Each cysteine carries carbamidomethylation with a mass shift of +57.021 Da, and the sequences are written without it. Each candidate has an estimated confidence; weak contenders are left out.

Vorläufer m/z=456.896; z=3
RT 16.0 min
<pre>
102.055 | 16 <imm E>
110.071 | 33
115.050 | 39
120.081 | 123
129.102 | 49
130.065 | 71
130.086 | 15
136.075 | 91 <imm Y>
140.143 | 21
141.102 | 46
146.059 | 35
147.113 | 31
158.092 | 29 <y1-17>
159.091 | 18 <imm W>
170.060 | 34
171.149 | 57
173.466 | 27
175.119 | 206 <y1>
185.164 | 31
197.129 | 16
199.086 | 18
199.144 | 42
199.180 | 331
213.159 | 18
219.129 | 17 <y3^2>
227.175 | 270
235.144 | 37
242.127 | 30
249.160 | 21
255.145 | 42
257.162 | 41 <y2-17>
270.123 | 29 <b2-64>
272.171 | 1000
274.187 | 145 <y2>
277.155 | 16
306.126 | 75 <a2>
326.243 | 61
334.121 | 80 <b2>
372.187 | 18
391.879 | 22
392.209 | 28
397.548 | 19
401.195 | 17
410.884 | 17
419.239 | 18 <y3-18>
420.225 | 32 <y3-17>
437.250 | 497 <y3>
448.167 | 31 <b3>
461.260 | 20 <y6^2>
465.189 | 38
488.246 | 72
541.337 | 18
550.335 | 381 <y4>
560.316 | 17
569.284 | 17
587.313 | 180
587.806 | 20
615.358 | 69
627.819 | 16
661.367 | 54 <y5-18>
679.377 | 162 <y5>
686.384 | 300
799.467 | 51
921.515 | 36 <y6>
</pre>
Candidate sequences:
  M[Oxidation]WNK[GG]ELYVR (very high)
Modifications: oxidation on M1 and a diglycine remnant of ubiquitin on K4
Calculated mass: 1367.6656 Da
Source protein: Ubiquitin carboxyl-terminal hydrolase 24 (Usp24, B1AY13)
Protein's organism: Mus musculus
Precursor neutral mass: 1367.666 Da
Residues whose order the peaks leave open: M1-W2
Further peaks fit a co-eluting peptide: LLVVTDPR, 2+, precursor 456.78. Ions: 227.175 -> b2; 272.171 -> y2; 326.243 -> b3; 488.246 -> y4; 587.313 -> y5; 686.384 -> y6; 799.467 -> y7

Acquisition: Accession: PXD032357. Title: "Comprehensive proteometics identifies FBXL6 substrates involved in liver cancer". Sample source (organism): Mus musculus. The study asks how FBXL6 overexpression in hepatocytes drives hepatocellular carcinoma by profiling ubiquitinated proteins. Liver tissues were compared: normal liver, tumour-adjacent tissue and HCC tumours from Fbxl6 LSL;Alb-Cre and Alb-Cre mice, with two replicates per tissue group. Sample details: material: liver tissue; health: tumour-adjacent tissue. Enzymatic digestion was performed using trypsin. Instrument: Orbitrap Fusion; fragmentation: HCD.